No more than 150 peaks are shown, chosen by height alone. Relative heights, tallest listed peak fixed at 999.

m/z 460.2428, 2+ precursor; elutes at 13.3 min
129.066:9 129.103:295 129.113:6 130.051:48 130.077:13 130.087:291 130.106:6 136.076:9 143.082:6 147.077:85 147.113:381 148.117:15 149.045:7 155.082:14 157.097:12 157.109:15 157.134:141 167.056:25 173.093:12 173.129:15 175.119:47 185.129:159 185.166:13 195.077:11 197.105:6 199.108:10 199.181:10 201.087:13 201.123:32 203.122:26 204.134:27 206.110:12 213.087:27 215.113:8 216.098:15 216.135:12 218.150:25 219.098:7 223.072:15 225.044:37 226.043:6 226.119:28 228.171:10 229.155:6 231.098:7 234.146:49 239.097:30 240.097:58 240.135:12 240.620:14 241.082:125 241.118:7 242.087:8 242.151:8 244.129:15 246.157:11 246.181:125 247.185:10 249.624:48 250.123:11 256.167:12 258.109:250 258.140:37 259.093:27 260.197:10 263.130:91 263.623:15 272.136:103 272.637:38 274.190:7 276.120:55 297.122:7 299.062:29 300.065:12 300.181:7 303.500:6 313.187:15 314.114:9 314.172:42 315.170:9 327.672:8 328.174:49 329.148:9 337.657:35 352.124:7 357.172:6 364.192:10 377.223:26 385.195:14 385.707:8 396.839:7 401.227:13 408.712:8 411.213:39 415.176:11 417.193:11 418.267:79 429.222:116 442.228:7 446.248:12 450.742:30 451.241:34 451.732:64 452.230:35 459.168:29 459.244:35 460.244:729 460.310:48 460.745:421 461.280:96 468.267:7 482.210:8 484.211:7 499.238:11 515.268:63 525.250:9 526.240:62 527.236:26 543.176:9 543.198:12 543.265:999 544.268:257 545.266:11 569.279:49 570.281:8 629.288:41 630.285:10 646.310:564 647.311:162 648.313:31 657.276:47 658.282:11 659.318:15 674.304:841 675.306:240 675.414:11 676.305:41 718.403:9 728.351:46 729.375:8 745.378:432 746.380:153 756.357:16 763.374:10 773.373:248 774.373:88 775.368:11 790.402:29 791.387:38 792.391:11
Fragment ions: 129.10 y1-H2O; 129.11 a1; 130.09 y1-NH3; 147.11 y1; 148.12 y1 iso1; 197.11 b2-NH3; 206.11 b4-H2O(2+); 215.11 b4(2+); 216.10 internal-NT; 228.17 y2-H2O; 229.16 y2-NH3; 246.18 y2; 247.19 y2 iso1; 263.13 b5-H2O(2+); 263.62 b5-NH3(2+); 272.14 b5(2+); 272.64 b5(2+) iso1; 300.18 a3; 328.17 b3; 337.66 b6(2+); 377.22 y3; 401.23 a4; 411.21 b4-H2O; 429.22 b4; 451.24 precursor-H2O(2+); 451.73 precursor-NH3(2+); 452.23 precursor-NH3(2+) iso1; 460.24 precursor(2+); 460.75 precursor(2+) iso1; 515.27 a5; 525.25 b5-H2O; 526.24 b5-NH3; 543.27 b5; 544.27 b5 iso1; 545.27 b5 iso2; 646.31 a6; 647.31 a6 iso1; 648.31 a6 iso2; 657.28 b6-NH3; 658.28 b6-NH3 iso1; 674.30 b6; 675.31 b6 iso1; 676.31 b6 iso2; 745.38 a7; 746.38 a7 iso1; 763.37 y7; 773.37 b7; 774.37 b7 iso1
Best match: RGNTNMVK, very strong
Formula: C36H66N14O12S
Calculated mass: 918.4705 Da
Backbone bonds with an ion: 6 of 7
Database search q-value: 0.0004
Order not shown by the fragments: G2-N3

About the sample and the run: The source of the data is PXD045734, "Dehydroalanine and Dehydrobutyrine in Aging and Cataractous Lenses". In terms of species, the sample is from Homo sapiens. Sample conditions: material: lens fiber cells; extract: urea-soluble fraction. The protease here was trypsin. Fragment spectra were generated by HCD and measured on Q Exactive.